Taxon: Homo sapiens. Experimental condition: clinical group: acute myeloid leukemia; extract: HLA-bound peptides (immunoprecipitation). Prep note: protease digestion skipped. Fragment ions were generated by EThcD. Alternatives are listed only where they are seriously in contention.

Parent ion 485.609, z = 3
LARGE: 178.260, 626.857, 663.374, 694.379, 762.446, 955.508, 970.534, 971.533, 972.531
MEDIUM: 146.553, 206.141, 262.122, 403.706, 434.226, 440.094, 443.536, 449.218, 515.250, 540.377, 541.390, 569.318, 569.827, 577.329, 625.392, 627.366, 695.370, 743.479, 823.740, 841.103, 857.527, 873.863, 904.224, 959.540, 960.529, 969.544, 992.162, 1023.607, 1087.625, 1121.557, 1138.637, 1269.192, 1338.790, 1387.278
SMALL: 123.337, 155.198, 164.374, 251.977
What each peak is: 434.226 c4, 569.318 z9++, 577.329 y9++, 625.392 z5, 626.857 y10++, 663.374 c11++, 694.379 c6, 762.446 z6, 959.540 c8, 1023.607 z8+H, 1087.625 c9, 1138.637 z9+H
Putative IDs:
#1 TTVDIFHKKHTK, very strong
Modified residues: none
Elemental formula: C66H107N19O18
Calculated mass: 1453.8041 Da
Share of listed intensity explained: 31%
Bond coverage: 8 of 11
Protein match: MIT domain-containing protein 1 (MITD1, Q8WV92)
Organism: Homo sapiens